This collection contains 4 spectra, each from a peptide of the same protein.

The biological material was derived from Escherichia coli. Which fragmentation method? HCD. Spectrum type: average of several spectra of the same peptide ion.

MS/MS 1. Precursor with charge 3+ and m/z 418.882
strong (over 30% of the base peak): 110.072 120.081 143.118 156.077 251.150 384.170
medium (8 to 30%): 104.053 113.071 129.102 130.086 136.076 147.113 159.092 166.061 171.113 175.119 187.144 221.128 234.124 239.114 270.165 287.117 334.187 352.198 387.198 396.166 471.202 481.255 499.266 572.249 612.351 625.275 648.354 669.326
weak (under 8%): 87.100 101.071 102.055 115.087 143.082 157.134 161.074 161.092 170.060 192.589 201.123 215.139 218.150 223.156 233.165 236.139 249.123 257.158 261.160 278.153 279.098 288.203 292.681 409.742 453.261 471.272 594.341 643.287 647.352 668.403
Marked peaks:
m/z 156.08: y1 +H
m/z 287.12: y2 +M
m/z 384.17: y3 +P
m/z 192.59: y3++
m/z 471.20: y4 +S
m/z 572.25: y5 +T
m/z 643.29: y6 +A
m/z 251.15: b2 +IH
m/z 352.20: b3 +T
m/z 499.27: b4 +F
m/z 612.35: b5 +I
m/z 625.28: y6-H2O
m/z 334.19: b3-H2O
m/z 481.26: b4-H2O
m/z 594.34: b5-H2O
m/z 223.16: a2
m/z 471.27: a4
m/z 221.13: int(TF-CO)
m/z 233.17: int(FI-CO)
m/z 239.11: int(HT)
m/z 249.12: int(TF)
m/z 261.16: int(FI)
m/z 104.05: imm M
m/z 110.07: imm H
m/z 120.08: imm F
Top hit: IHTFIATSPMH
Probability: 99%

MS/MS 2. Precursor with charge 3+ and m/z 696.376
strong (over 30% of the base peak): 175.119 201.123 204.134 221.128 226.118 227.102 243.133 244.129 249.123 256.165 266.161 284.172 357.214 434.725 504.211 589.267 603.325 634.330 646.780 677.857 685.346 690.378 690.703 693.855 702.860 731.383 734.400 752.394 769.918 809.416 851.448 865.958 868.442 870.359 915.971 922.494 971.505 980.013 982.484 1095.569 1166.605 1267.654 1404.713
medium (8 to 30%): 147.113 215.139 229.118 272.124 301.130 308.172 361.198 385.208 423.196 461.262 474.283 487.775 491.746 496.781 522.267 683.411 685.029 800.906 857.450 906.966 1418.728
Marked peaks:
m/z 175.12: y1 +R
m/z 361.20: y2 +W
m/z 474.28: y3 +I
m/z 603.33: y4 +E
m/z 731.38: y5 +Q
m/z 868.44: y6 +H
m/z 434.73: y6++
m/z 982.48: y7 +N
m/z 491.75: y7++
m/z 1095.57: y8 +I
m/z 1166.61: y9 +A
m/z 1267.65: y10 +T
m/z 634.33: y10++
m/z 1404.71: y11 +H
m/z 702.86: y11++
m/z 752.39: y12++ +V
m/z 809.42: y13++ +N
m/z 865.96: y14++ +L
m/z 922.49: y15++ +I
m/z 980.01: y16++ +D
m/z 244.13: b2 +KD
m/z 357.21: b3 +I
m/z 683.41: b6 +LNV
m/z 461.26: b8++ +HT
m/z 496.78: b9++ +A
m/z 693.86: y11-H2O++
m/z 800.91: y13-NH3++
m/z 857.45: y14-NH3++
m/z 971.51: y16-NH3++
m/z 226.12: b2-H2O
m/z 227.10: b2-NH3
m/z 487.78: b9-H2O++
m/z 690.38: parent-H2O+++
m/z 690.70: parent-NH3+++
m/z 201.12: int(DI-CO)
m/z 215.14: int(EI-CO)
m/z 229.12: int(DI)
m/z 243.13: int(EI)
Top hit: KDILNVHTAINHQEIWR
Probability: 99%

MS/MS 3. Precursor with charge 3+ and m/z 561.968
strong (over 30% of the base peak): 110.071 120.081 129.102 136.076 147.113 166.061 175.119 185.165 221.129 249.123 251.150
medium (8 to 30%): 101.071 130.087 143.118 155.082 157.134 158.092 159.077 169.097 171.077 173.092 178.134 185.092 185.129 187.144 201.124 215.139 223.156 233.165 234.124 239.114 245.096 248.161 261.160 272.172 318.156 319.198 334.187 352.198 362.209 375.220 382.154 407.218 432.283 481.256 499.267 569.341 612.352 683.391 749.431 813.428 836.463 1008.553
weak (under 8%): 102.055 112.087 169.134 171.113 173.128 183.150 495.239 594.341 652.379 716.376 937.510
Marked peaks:
m/z 147.11: y1 +K
m/z 248.16: y2 +T
m/z 319.20: y3 +A
m/z 432.28: y4 +I
m/z 569.34: y5 +H
m/z 716.38: y6 +M(+15.99)
m/z 813.43: y7 +P
m/z 407.22: y7++
m/z 251.15: b2 +IH
m/z 352.20: b3 +T
m/z 499.27: b4 +F
m/z 612.35: b5 +I
m/z 683.39: b6 +A
m/z 129.10: y1-H2O
m/z 130.09: y1-NH3
m/z 652.38: y6-CH4SO
m/z 749.43: y7-CH4SO
m/z 375.22: y7-CH4SO++
m/z 836.46: y8-CH4SO
m/z 937.51: y9-CH4SO
m/z 1008.55: y10-CH4SO
m/z 334.19: b3-H2O
m/z 481.26: b4-H2O
m/z 594.34: b5-H2O
m/z 223.16: a2
m/z 155.08: int(AT-H2O)
m/z 157.13: int(IA-CO)
m/z 173.09: int(AT)
m/z 185.09: int(SP)
m/z 185.13: int(IA)
m/z 221.13: int(TF-CO)
m/z 233.17: int(FI-CO)
m/z 239.11: int(HT)
m/z 245.10: int(PM(+15.99))
m/z 249.12: int(TF)
m/z 261.16: int(FI)
m/z 362.21: int(TFI)
m/z 382.15: int(PM(+15.99)H)
m/z 495.24: int(PM(+15.99)HI)
m/z 110.07: imm H
m/z 120.08: imm F
Top hit: IHTFIATSPM(+15.99)HIATK
Probability: 99%

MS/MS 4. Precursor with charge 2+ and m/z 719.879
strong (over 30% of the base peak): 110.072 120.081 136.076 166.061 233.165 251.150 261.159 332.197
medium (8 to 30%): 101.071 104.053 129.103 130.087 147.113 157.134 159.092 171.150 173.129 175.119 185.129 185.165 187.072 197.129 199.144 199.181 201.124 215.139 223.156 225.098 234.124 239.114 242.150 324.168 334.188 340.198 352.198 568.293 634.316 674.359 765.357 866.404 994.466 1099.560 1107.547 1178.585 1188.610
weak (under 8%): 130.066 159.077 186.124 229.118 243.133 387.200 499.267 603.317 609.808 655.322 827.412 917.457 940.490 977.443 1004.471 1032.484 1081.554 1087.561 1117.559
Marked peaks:
m/z 340.20: y3 +HIA
m/z 568.29: y5 +PM
m/z 655.32: y6 +S
m/z 827.41: y8 +AT
m/z 940.49: y9 +I
m/z 1087.56: y10 +F
m/z 1188.61: y11 +T
m/z 251.15: b2 +IH
m/z 352.20: b3 +T
m/z 499.27: b4 +F
m/z 1099.56: b10
m/z 185.13: y2-H2O
m/z 334.19: b3-H2O
m/z 1081.55: b10-H2O
m/z 609.81: b11-H2O++
m/z 223.16: a2
m/z 332.20: int(FIA)
m/z 104.05: imm M
m/z 110.07: imm H
m/z 120.08: imm F
Top hit: IHTFIATSPMHIA
Probability: 99%

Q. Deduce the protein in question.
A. 2-isopropylmalate synthase (leuA, P09151).

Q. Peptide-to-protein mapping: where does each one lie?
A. IHTFIATSPMH (96-106), IHTFIATSPMHIA (96-108), IHTFIATSPMHIATK (96-110), KDILNVHTAINHQEIWR (252-268).

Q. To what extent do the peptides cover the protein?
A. Residues covered: 32; residues in the protein: 523; coverage: 6%.